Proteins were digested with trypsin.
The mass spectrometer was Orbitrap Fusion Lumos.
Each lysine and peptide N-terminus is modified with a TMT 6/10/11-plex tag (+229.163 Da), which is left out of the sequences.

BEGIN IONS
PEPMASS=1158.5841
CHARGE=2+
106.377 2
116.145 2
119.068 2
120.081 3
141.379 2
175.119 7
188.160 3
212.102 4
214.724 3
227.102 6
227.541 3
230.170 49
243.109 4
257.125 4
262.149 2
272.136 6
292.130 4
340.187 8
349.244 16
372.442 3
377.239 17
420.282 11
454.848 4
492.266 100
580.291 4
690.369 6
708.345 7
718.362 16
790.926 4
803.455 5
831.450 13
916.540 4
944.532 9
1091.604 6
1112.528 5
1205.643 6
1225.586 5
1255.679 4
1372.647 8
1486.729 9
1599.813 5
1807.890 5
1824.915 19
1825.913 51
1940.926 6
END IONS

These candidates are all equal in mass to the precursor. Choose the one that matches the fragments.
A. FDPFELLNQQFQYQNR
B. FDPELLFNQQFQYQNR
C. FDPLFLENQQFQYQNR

Choice B, FDPELLFNQQFQYQNR.

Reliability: 0.99
Fragment ions: 492.266 [b2], 230.170 [tag ion], 1824.915 [y14], 377.239 [b1], 718.362 [b4], 349.244 [a1], 831.450 [b5], 944.532 [b6], 1372.647 [y10], 340.187 [internal PEL], 175.119 [y1], 708.345 [y5], 272.136 [y2-NH3], 227.102 [internal PE], 690.369 [a4], 1205.643 [b8], 1091.604 [b7], 1225.586 [y9], 803.455 [a5], 1807.890 [y14-NH3], 257.125 [internal QQ], 916.540 [a6], 243.109 [internal NQ], 580.291 [y4], 292.130 [internal QY], 120.081 [F immonium]